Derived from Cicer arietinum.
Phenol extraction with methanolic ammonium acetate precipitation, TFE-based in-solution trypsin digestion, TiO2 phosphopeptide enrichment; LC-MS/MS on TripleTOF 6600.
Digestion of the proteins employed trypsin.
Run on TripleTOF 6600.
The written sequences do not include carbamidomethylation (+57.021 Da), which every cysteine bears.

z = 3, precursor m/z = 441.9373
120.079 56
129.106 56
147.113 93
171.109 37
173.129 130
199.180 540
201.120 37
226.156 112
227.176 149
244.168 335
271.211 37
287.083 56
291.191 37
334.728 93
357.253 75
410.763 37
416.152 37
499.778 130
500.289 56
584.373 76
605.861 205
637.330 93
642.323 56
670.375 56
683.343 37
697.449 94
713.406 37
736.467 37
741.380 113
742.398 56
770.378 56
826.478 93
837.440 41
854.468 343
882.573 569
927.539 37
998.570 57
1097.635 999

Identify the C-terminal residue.
The residue is lysine (K).

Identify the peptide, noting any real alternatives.
  LIVATRPSEIPK | 99%

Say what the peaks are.
m/z 147.113: y1+
m/z 199.180: a2+
m/z 226.156: y2-H2O+
m/z 227.176: b2+
m/z 244.168: y2+
m/z 357.253: y3+
m/z 410.763: b8-H2O++
m/z 499.778: y9++
m/z 605.861: y11++
m/z 670.375: y6+
m/z 826.478: y7+
m/z 927.539: y8+
m/z 998.570: y9+
m/z 1097.635: y10+